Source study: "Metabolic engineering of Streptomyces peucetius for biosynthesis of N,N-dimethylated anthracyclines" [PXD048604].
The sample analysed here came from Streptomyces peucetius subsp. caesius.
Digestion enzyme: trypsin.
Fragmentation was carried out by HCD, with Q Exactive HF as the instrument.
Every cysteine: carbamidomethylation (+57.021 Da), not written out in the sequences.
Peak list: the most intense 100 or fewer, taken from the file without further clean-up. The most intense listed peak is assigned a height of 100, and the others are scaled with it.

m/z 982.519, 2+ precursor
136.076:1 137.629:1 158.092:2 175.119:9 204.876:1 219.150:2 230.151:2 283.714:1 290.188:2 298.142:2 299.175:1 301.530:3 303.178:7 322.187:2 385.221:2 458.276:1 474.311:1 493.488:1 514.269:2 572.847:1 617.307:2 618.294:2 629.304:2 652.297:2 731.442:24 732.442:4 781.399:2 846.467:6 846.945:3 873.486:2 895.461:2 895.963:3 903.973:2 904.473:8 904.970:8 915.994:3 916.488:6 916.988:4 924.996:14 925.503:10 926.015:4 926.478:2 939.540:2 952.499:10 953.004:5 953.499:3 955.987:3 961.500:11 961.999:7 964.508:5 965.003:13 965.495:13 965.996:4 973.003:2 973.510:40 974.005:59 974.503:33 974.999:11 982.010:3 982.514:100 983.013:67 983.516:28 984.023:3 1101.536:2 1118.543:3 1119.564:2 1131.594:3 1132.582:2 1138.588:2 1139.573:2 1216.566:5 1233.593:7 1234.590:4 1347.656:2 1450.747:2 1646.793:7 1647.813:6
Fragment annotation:
* 982.514 = precursor++
* 983.013 = precursor++ isotope
* 974.005 = precursor-NH3++
* 973.510 = precursor-H2O++
* 974.503 = precursor-NH3++ isotope
* 983.516 = precursor++ 2nd isotope
* 731.442 = y7
* 924.996 = y16++
* 974.999 = precursor-NH3++ 2nd isotope
* 925.503 = y16++ isotope
* 175.119 = y1
* 1233.593 = b10
* 916.488 = y16-NH3++
* 846.467 = y8
* 1216.566 = b10-NH3
* 916.988 = y16-NH3++ isotope
* 732.442 = y7 isotope
* 1234.590 = b10 isotope
* 984.023 = precursor++ 3rd isotope
* 915.994 = y16-H2O++
* 895.963 = b16++ isotope
* 1118.543 = b9
* 781.399 = y14-H2O++
* 895.461 = b16++
* 1138.588 = y10
* 652.297 = b11-NH3++
* 385.221 = b3
* 514.269 = b4
* 1101.536 = b9-NH3
* 1450.747 = y13
* 158.092 = y1-NH3
* 617.307 = b10++
* 136.076 = Imm-Y
* 474.311 = y4
Proposed sequence: DLREVGRYEDSVAVLSR
Match confidence: 99%
PTMs: none; Formula: C83H138N26O29; Calculated mass: 1963.0123 Da; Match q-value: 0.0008; Observed mass: 1963.023 Da